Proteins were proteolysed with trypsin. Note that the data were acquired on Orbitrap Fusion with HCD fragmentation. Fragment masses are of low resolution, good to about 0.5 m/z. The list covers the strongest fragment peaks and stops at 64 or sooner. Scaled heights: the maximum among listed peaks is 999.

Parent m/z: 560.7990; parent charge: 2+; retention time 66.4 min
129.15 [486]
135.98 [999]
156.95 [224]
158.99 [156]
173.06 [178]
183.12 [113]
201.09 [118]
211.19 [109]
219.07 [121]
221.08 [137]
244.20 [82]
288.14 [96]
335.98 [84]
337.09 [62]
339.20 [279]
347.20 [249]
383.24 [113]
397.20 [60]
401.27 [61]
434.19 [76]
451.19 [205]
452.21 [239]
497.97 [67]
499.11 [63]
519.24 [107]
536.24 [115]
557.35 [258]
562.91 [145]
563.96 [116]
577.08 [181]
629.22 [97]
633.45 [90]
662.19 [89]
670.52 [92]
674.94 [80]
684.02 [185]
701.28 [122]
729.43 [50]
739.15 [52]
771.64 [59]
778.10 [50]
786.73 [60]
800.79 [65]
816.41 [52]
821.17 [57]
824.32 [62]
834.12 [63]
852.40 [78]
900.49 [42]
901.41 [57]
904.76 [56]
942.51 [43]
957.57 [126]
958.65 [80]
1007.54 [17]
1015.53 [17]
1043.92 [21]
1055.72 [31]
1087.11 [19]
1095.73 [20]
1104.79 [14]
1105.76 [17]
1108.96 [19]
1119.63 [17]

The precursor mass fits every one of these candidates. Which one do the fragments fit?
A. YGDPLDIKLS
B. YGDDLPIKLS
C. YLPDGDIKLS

Answer: B

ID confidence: 99%
Annotation: y2-18 = 201.09, y2 = 219.07, b2 = 221.08, b3 or y6^2 = 335.98, y3 = 347.20, b4 = 451.19, a5 = 536.24, y5 = 557.35, y6 = 670.52, y8 = 900.49, y9 = 957.57, y9 13C = 958.65, b9 = 1015.53